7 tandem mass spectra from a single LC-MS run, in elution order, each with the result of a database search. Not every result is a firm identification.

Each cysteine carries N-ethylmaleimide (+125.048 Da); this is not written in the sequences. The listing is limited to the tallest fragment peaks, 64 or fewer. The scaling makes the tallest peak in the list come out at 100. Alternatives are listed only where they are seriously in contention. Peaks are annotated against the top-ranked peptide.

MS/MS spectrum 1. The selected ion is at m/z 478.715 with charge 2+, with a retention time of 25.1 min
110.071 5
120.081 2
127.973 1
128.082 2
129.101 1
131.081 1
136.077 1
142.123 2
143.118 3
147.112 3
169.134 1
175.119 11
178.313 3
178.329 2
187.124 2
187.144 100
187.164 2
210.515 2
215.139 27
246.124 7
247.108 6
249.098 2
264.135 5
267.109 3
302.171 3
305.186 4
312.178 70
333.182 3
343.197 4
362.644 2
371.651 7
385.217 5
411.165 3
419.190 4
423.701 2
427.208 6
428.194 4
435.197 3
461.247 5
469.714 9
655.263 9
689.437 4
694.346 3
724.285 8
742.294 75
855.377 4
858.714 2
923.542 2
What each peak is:
175.119,y1
312.178,y2
427.208,y3
655.263,y4
742.294,y5
371.651,y5^2
855.377,y6
428.194,y6^2
215.139,b2
302.171,b3
724.285,y5-H2O
362.644,y5-H2O^2
419.190,y6-H2O^2
187.144,a2
469.714,precursor-H2O^2
110.071,immonium H
Potential peptides: {"TLSCDHR": 0.99}

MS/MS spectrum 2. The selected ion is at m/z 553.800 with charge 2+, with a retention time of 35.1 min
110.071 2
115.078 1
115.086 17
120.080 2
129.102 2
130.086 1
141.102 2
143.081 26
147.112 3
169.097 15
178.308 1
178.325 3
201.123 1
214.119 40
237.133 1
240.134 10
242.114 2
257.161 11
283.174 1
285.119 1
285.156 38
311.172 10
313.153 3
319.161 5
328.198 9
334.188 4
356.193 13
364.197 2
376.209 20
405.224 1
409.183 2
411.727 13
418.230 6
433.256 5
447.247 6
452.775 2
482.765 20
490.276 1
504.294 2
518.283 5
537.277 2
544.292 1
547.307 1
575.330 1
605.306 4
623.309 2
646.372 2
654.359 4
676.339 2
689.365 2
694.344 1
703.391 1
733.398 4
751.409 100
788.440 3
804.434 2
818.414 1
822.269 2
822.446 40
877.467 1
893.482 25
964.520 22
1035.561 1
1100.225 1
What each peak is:
147.112,y1
319.161,y3
418.230,y4
654.359,y6
751.409,y7
376.209,y7^2
822.446,y8
411.727,y8^2
893.482,y9
447.247,y9^2
964.520,y10
482.765,y10^2
1035.561,y11
518.283,y11^2
143.081,b2
214.119,b3
285.156,b4
356.193,b5
788.440,b9
129.102,y1-H2O
130.086,y1-NH3
537.277,y5-H2O
733.398,y7-H2O
804.434,y8-H2O
115.086,a2
257.161,a4
328.198,a5
141.102,internal AP-CO
169.097,internal AP
237.133,internal VH
240.134,internal AAP
311.172,internal AAAP
334.188,internal PVH
405.224,internal APVH
409.183,internal HVGD
433.256,internal PVHV
490.276,internal PVHVG
605.306,internal PVHVGD
110.071,immonium H
Potential peptides: {"AAAAAPVHVGDK": 0.99}

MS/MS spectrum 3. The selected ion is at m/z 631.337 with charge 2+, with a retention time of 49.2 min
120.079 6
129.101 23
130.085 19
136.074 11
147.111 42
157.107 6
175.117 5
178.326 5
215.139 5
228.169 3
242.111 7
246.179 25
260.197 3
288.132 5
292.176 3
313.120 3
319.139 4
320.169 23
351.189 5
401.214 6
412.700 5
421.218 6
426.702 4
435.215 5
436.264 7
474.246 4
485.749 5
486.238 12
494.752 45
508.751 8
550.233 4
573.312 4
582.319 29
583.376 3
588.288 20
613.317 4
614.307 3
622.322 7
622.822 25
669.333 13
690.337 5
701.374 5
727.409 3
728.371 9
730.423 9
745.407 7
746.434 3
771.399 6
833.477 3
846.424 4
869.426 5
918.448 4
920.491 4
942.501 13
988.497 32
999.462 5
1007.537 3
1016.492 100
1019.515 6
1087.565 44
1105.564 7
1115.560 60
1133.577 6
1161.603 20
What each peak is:
147.111,y1
246.179,y2
942.501,y9
1105.564,y10
320.169,b2
474.246,b4
588.288,b5
701.374,b6
351.189,b6^2
869.426,b8
435.215,b8^2
1016.492,b9
508.751,b9^2
1115.560,b10
129.101,y1-H2O
130.085,y1-NH3
228.169,y2-H2O
771.399,y7-NH3
1087.565,y10-H2O
426.702,b8-NH3^2
999.462,b9-NH3
292.176,a2
988.497,a9
622.822,precursor-NH3^2
120.079,immonium F
136.074,immonium Y
Potential peptides: {"RYPGNLD[Dehydrated]AFVK": 0.90}

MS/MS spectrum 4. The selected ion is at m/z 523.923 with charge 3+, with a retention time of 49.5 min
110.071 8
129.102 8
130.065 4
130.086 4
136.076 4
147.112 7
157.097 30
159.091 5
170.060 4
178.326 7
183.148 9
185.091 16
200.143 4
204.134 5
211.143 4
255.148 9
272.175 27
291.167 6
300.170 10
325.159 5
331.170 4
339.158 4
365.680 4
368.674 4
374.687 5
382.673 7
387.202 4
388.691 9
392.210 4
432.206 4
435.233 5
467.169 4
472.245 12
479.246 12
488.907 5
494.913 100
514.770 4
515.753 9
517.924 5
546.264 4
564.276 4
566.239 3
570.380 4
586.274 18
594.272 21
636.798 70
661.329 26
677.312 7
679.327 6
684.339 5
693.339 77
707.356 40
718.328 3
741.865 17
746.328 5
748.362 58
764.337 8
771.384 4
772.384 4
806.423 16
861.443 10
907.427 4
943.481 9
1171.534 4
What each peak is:
147.112,y1
204.134,y2
291.167,y3
392.210,y4
479.246,y5
594.272,y6
707.356,y7
806.423,y8
943.481,y9
472.245,y9^2
1171.534,y10
586.274,y10^2
636.798,y11^2
693.339,y12^2
741.865,y13^2
494.913,y13^3
185.091,b2
764.337,b6
382.673,b6^2
432.206,b7^2
546.264,b9^2
129.102,y1-H2O
130.086,y1-NH3
684.339,y12-H2O^2
746.328,b6-H2O
157.097,a2
517.924,precursor-H2O^3
183.148,internal PI-CO
211.143,internal PI
467.169,internal TCH
566.239,internal TCHV
110.071,immonium H
Potential peptides: {"SPITCHVLDSTSGK": 0.99}

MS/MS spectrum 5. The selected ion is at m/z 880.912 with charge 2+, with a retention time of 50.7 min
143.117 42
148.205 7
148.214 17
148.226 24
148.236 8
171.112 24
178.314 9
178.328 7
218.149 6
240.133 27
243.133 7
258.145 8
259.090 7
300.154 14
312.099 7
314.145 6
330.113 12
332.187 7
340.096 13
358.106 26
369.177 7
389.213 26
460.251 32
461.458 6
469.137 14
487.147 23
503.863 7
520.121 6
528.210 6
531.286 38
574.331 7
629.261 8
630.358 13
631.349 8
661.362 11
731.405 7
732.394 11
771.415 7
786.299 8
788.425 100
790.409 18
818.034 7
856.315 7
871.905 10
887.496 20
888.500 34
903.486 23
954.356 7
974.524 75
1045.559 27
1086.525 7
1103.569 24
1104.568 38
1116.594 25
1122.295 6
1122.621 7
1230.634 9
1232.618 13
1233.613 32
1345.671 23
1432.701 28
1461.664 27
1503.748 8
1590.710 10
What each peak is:
218.149,y2
332.187,y3
389.213,y4
460.251,y5
531.286,y6
630.358,y7
731.405,y8
788.425,y9
887.496,y10
974.524,y11
1103.569,y12
1232.618,y13
171.112,b2
300.154,b3
528.210,b4
786.299,b6
1086.525,y12-NH3
143.117,a2
871.905,precursor-NH3^2
240.133,internal VGT-H2O
243.133,internal LE
258.145,internal VGT
259.090,internal EE
314.145,internal AAGN
330.113,internal EC-CO
340.096,internal EC-H2O
358.106,internal EC
469.137,internal ECE-H2O
487.147,internal ECE
888.500,y10 isotope
1104.568,y12 isotope
1233.613,y13 isotope
Potential peptides: {"GLECEESVGTVAAGNAK picked at isotope +1": 0.99}

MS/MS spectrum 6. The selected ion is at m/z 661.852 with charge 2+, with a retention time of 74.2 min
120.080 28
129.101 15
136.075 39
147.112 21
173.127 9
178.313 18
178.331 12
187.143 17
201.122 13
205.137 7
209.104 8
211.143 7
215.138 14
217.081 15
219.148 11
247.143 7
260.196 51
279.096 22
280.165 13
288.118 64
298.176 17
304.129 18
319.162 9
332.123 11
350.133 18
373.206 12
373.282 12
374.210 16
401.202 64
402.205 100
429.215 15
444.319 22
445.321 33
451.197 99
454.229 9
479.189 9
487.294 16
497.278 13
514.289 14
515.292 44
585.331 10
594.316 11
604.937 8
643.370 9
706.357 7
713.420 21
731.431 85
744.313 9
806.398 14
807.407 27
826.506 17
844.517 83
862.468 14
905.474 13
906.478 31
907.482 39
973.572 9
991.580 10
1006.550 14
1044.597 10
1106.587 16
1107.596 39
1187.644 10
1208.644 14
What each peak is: no assignments
Potential peptides: unidentified

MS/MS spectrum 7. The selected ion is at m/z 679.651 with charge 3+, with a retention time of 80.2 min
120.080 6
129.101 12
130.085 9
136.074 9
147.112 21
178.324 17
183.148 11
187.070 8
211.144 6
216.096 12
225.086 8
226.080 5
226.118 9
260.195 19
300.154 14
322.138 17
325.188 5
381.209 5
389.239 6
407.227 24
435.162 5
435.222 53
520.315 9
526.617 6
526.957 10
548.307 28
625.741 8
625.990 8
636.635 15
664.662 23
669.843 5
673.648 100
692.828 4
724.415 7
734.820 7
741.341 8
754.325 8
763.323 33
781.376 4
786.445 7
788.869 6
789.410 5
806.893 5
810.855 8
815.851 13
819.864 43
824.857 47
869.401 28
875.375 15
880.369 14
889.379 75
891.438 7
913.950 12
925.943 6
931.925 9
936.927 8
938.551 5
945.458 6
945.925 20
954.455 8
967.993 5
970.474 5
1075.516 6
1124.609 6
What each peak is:
147.112,y1
260.195,y2
389.239,y3
734.820,y12^2
763.323,y13^2
819.864,y14^2
869.401,y15^2
925.943,y16^2
954.455,y17^2
636.635,y17^3
187.070,b2
300.154,b3
129.101,y1-H2O
130.085,y1-NH3
754.325,y13-H2O^2
810.855,y14-H2O^2
945.458,y17-H2O^2
945.925,y17-NH3^2
381.209,b4-H2O
673.648,precursor-H2O^3
Potential peptides: {"EGLVIGWPAQQANMDELK and a calcium ion in place of two protons (+37.947 Da), position not fixed by the fragments": 0.90}

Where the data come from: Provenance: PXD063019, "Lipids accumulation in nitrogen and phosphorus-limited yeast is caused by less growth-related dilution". The study's record names Yarrowia lipolytica and Rhodotorula toruloides. Sample conditions: strain: IFO0880; material: cells; method: label-free data-dependent acquisition, Orbitrap Fusion Lumos. Enzyme used for proteolysis: trypsin. Fragment ions were generated by HCD.